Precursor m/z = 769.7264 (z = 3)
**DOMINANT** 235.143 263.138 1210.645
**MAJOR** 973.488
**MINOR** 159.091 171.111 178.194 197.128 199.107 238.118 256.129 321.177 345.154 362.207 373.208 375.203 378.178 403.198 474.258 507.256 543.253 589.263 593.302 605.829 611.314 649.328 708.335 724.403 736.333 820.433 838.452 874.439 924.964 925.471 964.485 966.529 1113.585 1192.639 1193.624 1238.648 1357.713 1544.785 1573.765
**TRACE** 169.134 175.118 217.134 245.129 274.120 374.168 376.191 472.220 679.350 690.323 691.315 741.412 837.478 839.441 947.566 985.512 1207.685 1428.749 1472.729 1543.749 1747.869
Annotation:
169.134 → VP-CO internal
171.111 → PT-CO internal
197.128 → VP internal
199.107 → PT internal
235.143 → a2
238.118 → PTG-H2O internal
245.129 → b2-H2O
256.129 → PTG internal
263.138 → b2
362.207 → b3
373.208 → y3
374.168 → PFE internal
403.198 → PTGF internal
474.258 → y4
589.263 → PTGFS(+27.99)A internal
593.302 → y5-H2O
605.829 → y10++
611.314 → y5
649.328 → y17+++
679.350 → y11++
724.403 → y6
837.478 → y7
874.439 → y15++
924.964 → y16++
925.471 → y16++ M+1
964.485 → y17-H2O++
966.529 → y8
973.488 → y17++
1113.585 → y9
1192.639 → y10-H2O
1193.624 → y10-NH3
1210.645 → y10
1357.713 → y11
1428.749 → y12
1747.869 → y15
Likeliest peptide: VYVPTGFS(+27.99)AFPFELLHTPEK (0.85)
Modified residues: formylation on S8 | Molecular formula: C112H159N23O30 | Monoisotopic mass: 2306.1623 Da | Matched intensity: 75% | Bond coverage: 14 of 19 | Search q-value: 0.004 | Order not fixed by the main ion series: V1-Y2, G6-S8, P18-K20

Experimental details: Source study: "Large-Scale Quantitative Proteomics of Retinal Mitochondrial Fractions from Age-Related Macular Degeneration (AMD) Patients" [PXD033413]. Species of origin: Homo sapiens. Recorded for this sample: material: retinal pigment epithelium, organelle-enriched fraction; clinical group: no AMD (Minnesota Grading System stage 1). Digestion protease: trypsin. Mass spectrometer: Orbitrap Fusion Lumos.